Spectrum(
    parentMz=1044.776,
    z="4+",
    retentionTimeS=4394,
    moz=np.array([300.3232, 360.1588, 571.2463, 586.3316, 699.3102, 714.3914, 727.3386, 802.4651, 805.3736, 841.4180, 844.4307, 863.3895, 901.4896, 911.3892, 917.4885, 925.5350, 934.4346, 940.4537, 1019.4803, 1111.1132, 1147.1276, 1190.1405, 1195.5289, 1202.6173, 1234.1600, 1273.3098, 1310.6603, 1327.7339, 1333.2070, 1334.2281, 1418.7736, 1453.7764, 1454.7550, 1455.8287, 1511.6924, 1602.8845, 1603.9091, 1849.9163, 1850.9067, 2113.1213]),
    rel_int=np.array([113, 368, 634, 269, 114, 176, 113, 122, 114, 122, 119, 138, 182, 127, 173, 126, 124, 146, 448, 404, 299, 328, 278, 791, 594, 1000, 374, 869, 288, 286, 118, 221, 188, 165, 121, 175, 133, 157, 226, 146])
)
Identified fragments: 1327.7339 -> y11, 1455.8287 -> y12, 1602.8845 -> y13, 1111.1132 -> y19 2+, 1190.1405 -> y21 2+, 1333.2070 -> y24 2+, 1453.7764 -> y27 2+, 360.1588 -> b3, 1511.6924 -> b14, 699.3102 -> internal PYSDHV
Candidates:
#1 VMEPDPYSDHVAAVAQSSAGSDLFVFKPSEPRPLYIQK (confidence 60%)
Precursor neutral mass: 4175.075 Da

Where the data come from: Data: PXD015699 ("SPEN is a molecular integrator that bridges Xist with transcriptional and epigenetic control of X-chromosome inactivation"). The analysed material came from Mus musculus. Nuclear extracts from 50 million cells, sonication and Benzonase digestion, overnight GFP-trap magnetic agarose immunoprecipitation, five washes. Sample conditions: material: nuclear extract; extract: GFP-trap immunoprecipitate. Digestion: trypsin. Instrument: Q Exactive HF-X, HCD.